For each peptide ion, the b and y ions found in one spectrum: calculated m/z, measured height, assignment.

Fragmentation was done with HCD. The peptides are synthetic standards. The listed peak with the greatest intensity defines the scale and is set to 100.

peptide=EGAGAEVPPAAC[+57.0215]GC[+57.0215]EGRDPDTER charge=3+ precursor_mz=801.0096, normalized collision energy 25
258.1085 = 3 = b3
315.1299 = 3 = b4
386.1670 = 5 = b5
515.2096 = 4 = b6
614.2780 = 14 = b7
617.2889 = 4 = y5
845.8491 = 6 = y15(2+)
894.3754 = 100 = y16(2+)
943.9096 = 16 = y17(2+)
1008.4309 = 15 = y18(2+)
1043.9495 = 3 = y19(2+)
1072.4602 = 9 = y20(2+)

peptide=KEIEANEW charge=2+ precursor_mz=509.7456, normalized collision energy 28
205.0972 = 100 = y1
258.1448 = 7 = b2
286.1579 = 1 = b5(2+)
334.1397 = 7 = y2
343.1794 = 1 = b6(2+)
371.2289 = 29 = b3
407.7007 = 5 = b7(2+)
448.1827 = 4 = y3
500.2715 = 24 = b4
519.2198 = 3 = y4
571.3086 = 23 = b5
648.2624 = 2 = y5
685.3515 = 29 = b6
761.3464 = 1 = y6
814.3941 = 94 = b7

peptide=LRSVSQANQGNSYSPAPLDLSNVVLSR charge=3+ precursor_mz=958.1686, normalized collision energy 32
175.1190 = 15 = y1
262.1510 = 12 = y2
270.1924 = 4 = b2
357.2245 = 3 = b3
375.2350 = 11 = y3
456.2929 = 13 = b4
474.3035 = 15 = y4
492.7647 = 7 = b9(2+)
521.2755 = 5 = b10(2+)
543.3250 = 7 = b5
573.3719 = 7 = y5
578.2969 = 7 = b11(2+)
606.8510 = 50 = y11(2+)
621.8129 = 11 = b12(2+)
642.3695 = 7 = y12(2+)
671.3835 = 17 = b6
687.4148 = 13 = y6
690.8959 = 8 = y13(2+)
742.4206 = 18 = b7
746.8606 = 4 = b14(2+)
774.4468 = 30 = y7
795.3870 = 3 = b15(2+)
856.4636 = 22 = b8
887.5309 = 40 = y8
984.5221 = 17 = b9
1002.5579 = 47 = y9
1041.5436 = 10 = b10
1066.0426 = 5 = y20(2+)
1115.6418 = 14 = y10
1155.5865 = 11 = b11
1212.6947 = 100 = y11
1242.6185 = 14 = b12
1283.7318 = 16 = y12
1380.7845 = 73 = y13
1405.6819 = 13 = b13
1467.8165 = 25 = y14
1492.7139 = 24 = b14
1660.8038 = 9 = b16

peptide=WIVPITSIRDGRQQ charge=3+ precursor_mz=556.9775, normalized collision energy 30
147.0764 = 2 = y1
275.1350 = 1 = y2
300.1707 = 26 = b2
380.1964 = 1 = y6(2+)
399.2391 = 3 = b3
436.7385 = 1 = y7(2+)
480.2545 = 1 = y8(2+)
488.2576 = 3 = y4
530.7783 = 2 = y9(2+)
587.3204 = 2 = y10(2+)
603.2845 = 1 = y5
635.8467 = 100 = y11(2+)
685.3810 = 74 = y12(2+)
741.9230 = 19 = y13(2+)
761.9281 = 1 = b13(2+)

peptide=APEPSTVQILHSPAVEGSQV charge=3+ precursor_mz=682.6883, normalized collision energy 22
118.0863 = 5 = y1
246.1448 = 5 = y2
298.1397 = 2 = b3
333.1768 = 2 = y3
519.2409 = 2 = y5
630.8328 = 2 = b12(2+)
682.8621 = 100 = y13(2+)
714.8777 = 11 = b14(2+)
764.4119 = 24 = b15(2+)
828.9332 = 19 = b16(2+)
857.4440 = 14 = b17(2+)
900.9600 = 9 = b18(2+)
964.9893 = 8 = b19(2+)

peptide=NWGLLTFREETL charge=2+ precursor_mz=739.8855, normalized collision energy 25
233.1496 = 35 = y2
301.1295 = 57 = b2
358.1510 = 91 = b3
471.2350 = 39 = b4
647.3359 = 22 = y5
674.3383 = 49 = b11(2+)
794.4043 = 53 = y6
895.4520 = 99 = y7
1008.5360 = 97 = y8
1121.6201 = 42 = y9
1178.6416 = 100 = y10
1246.6215 = 32 = b10

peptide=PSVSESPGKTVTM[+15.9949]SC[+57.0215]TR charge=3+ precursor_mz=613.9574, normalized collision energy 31
185.0921 = 63 = b2
284.1605 = 18 = b3
436.1973 = 14 = y3
587.2672 = 21 = b6
627.3025 = 61 = y11(2+)
670.8185 = 52 = y12(2+)
735.3398 = 16 = y13(2+)
771.3124 = 31 = y6
778.8558 = 100 = y14(2+)
828.3900 = 51 = y15(2+)
870.3808 = 20 = y7
871.9060 = 95 = y16(2+)
971.4285 = 21 = y8

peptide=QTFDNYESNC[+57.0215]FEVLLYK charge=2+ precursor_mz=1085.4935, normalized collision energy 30
147.1128 = 39 = y1
230.1135 = 28 = b2
310.1761 = 100 = y2
423.2602 = 59 = y3
492.2089 = 12 = b4
536.3442 = 81 = y4
606.2518 = 4 = b5
635.4127 = 32 = y5
764.4553 = 17 = y6
911.5237 = 16 = y7
1071.5543 = 17 = y8
1185.5973 = 18 = y9
1272.6293 = 55 = y10
1401.6719 = 41 = y11
1564.7352 = 16 = y12